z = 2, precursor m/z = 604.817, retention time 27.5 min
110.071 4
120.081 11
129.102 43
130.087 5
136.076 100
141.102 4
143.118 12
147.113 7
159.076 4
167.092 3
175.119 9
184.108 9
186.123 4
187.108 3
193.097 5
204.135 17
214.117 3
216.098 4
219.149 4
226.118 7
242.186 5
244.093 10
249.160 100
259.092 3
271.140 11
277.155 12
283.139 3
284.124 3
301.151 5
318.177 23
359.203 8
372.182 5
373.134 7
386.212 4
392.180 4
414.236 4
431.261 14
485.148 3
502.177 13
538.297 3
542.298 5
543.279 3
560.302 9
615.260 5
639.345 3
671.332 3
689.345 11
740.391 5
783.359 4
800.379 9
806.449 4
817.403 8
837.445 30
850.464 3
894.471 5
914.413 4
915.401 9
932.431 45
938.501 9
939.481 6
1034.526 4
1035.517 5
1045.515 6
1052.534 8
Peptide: [Carbamidomethyl]-VNTPTTTVYR, probable, 90%
Molecular formula: C52H85N15O18
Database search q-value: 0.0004
Neutral mass: 1207.619 Da
Annotated peaks: 136.076: imm(Y) | 129.102: a1 | 837.445: y7 | 271.140: b2 | 175.119: y1 | 938.501: y8 | 1052.534: y9 | 372.182: b3 | 740.391: y6 | 1035.517: y9-NH3 | 1034.526: b9 | 671.332: b6 | 639.345: y5 | 538.297: y4

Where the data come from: Organism of origin: Equus caballus. Experimental condition: material: embryo (conceptus). The proteins were cleaved with trypsin. Mass spectrometer: Q Exactive HF. Fragmentation method: HCD.